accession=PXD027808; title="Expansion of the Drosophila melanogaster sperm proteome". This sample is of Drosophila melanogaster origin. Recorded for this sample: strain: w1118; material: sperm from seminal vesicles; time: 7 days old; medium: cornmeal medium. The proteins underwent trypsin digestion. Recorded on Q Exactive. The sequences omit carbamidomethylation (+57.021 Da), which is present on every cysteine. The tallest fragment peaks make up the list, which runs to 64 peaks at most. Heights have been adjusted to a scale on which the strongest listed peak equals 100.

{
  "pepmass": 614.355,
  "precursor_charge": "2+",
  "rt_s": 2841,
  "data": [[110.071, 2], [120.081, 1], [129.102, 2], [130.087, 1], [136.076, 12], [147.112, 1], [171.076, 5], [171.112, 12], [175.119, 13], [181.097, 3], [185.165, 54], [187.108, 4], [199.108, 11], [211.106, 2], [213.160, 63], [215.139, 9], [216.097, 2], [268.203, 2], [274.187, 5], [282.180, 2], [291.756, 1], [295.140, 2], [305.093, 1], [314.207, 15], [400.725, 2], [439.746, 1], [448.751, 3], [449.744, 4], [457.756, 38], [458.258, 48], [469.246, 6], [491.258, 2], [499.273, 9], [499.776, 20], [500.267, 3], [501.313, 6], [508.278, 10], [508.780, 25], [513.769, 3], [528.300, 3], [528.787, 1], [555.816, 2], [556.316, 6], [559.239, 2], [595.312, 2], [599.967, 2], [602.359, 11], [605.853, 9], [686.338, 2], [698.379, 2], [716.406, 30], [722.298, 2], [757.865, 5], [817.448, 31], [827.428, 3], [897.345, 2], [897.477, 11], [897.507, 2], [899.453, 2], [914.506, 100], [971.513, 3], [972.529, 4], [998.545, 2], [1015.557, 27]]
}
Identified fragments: y1 175.119, y2 274.187, y4 501.313, y5 602.359, y6 716.406, y7 817.448, y8 914.506, y8 2+ 457.756, y9 1015.557, y9 2+ 508.278, b2 213.160, b3 314.207, y8-NH3 897.477, y8-H2O 2+ 448.751, y9-H2O 2+ 499.273, y10-H2O 2+ 555.816, y10-NH3 2+ 556.316, a2 185.165, TP-CO internal 171.112, TP-H2O internal 181.097, TP internal 199.108, LT internal 215.139, TN internal 216.097
What it could be:
* VLTPTNTNIVR, 99%
Chemical formula: C53H94N16O17 | Calculated monoisotopic mass: 1226.6983 Da | Share of listed intensity explained: 70% | Bonds covered: 8 of 10 | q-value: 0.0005 | Protein match: Uncharacterized protein, isoform B (Dmel\CG9313, A0A0B4LG18) | Position in protein: 67-77 | Neutral mass: 1226.695 Da | Residues the ladder does not order: V1-L2, N8-I9